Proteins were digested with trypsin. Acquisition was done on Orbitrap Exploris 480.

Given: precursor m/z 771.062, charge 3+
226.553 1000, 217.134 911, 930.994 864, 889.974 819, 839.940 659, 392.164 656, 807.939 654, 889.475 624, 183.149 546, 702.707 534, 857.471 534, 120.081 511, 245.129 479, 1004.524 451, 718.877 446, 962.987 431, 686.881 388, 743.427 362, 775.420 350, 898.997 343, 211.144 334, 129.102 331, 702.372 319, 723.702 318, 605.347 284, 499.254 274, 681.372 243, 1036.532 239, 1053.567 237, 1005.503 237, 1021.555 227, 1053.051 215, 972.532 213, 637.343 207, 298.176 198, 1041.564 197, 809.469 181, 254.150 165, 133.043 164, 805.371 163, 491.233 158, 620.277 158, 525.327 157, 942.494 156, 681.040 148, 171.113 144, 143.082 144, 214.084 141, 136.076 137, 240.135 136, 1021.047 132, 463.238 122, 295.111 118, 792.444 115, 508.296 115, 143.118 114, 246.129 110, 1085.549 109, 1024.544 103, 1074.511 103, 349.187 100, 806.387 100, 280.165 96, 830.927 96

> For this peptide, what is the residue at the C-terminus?
Arginine, written R.

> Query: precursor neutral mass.
Using (m/z − 1.00728) × 3, the mass is 2310.164 Da.

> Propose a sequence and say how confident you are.
AAPFM[+15.9949]VELYGM[+15.9949]FINAVPRPR
Probability: 0.99

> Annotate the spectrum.
930.994 -> y16-CH4SO++, 889.974 -> y15++ M+1, 839.940 -> y14++, 392.164 -> PFM[+15.9949] internal, 807.939 -> y14-CH4SO++, 889.475 -> y15++, 857.471 -> y15-CH4SO++, 120.081 -> F immonium, 1004.524 -> y17-CH4SO++, 718.877 -> y12++, 962.987 -> y16++, 686.881 -> y12-CH4SO++, 775.420 -> y13++, 723.702 -> y18+++, 605.347 -> y11-CH4SO++, 1036.532 -> y17++, 637.343 -> y11++, 809.469 -> y7, 491.233 -> PFM[+15.9949]V internal, 620.277 -> PFM[+15.9949]VE internal, 525.327 -> y4, 143.082 -> b2, 136.076 -> Y immonium, 240.135 -> b3, 792.444 -> y7-NH3, 508.296 -> y4-NH3, 830.927 -> y14-H2O++